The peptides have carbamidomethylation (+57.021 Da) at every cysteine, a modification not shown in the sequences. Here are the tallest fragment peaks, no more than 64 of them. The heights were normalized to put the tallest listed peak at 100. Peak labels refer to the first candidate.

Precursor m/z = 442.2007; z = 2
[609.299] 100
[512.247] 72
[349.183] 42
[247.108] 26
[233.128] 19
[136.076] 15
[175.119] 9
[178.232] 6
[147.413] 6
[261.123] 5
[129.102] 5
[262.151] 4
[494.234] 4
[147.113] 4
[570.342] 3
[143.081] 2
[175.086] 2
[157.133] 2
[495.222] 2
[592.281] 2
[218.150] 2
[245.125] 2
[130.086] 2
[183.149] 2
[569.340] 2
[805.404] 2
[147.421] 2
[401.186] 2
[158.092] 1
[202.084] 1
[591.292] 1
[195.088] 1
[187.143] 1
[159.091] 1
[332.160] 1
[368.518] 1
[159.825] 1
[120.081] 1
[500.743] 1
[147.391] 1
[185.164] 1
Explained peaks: 136.076 imm(Y); 158.092 y1-NH3; 175.119 y1; 233.128 int. YP-CO; 245.125 y2-NH3; 247.108 a2; 261.123 int. YP; 262.151 y2; 332.160 y3-NH3; 349.183 y3; 494.234 y4-H2O; 495.222 y4-NH3; 512.247 y4; 591.292 y5-H2O; 609.299 y5
Top hit: [Gln->pyro-Glu]-QYPYSSR
Probability correct: 0.99
PTMs: cyclisation to pyroglutamate on the N-terminus | Chemical formula: C40H54N10O13 | Monoisotopic mass: 882.3872 Da | Intensity explained: 84% | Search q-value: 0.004 | Protein match: Phosphotriesterase-related protein (LOC113498045, A0A7E5VZM3) | Residues: 59-65 | Protein's organism: Trichoplusia ni | Order not fixed by the main ion series: Q1-Y2

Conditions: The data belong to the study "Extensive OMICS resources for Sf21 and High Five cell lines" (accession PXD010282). Organisms in this study: Spodoptera frugiperda and Trichoplusia ni. The enzyme used for digestion was trypsin. Charge deconvolution was applied to those fragments whose charge was readable.